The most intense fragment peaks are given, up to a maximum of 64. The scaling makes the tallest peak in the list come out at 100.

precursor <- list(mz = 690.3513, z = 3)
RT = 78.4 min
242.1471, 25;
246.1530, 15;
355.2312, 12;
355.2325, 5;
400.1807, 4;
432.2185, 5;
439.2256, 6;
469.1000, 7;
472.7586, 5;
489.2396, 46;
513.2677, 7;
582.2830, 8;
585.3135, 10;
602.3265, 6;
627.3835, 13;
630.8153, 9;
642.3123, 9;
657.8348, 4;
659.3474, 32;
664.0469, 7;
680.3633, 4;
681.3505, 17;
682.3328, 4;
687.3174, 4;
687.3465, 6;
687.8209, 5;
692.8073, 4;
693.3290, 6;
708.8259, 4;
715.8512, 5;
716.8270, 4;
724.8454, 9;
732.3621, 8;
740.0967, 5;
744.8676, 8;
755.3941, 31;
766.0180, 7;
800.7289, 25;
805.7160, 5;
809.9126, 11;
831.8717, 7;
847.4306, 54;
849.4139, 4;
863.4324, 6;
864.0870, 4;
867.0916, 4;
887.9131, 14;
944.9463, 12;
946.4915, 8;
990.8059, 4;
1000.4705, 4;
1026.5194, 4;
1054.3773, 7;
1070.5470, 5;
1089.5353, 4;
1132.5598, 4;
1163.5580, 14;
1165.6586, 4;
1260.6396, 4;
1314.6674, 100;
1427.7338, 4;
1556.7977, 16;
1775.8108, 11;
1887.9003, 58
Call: GNIDIELPSILSTGFYDSK
Probability correct: 90%
Other contenders: none in contention
Theoretical neutral mass: 2068.0365 Da | Bond coverage: 5 of 18 | From protein: FeS assembly protein SufD (CPM_0642, A0A1N5TRT7) | Position in protein: 299-317 | Species: Cuniculiplasma divulgatum | Order not shown by the fragments: G1-D4, P8-L11, S12-K19
Marked peaks: 1314.6674 [y12], 755.3941 [b7], 1556.7977 [y14], 642.3123 [b6], 513.2677 [b5], 400.1807 [b4], 657.8348 [y12^2], 1427.7338 [y13], 1000.4705 [y9-NH3], 1165.6586 [b11]

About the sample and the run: The biological material was derived from Cuniculiplasma divulgatum. The study asks how the acidophilic archaeon Cuniculiplasma divulgatum responds to a short cold shock. Triplicate exponential cultures grown at 37 °C were split; one half was placed at 0 °C for 3 h while the other half stayed at 37 °C, and intracellular proteomes were compared by label-free quantification. The digestion used trypsin.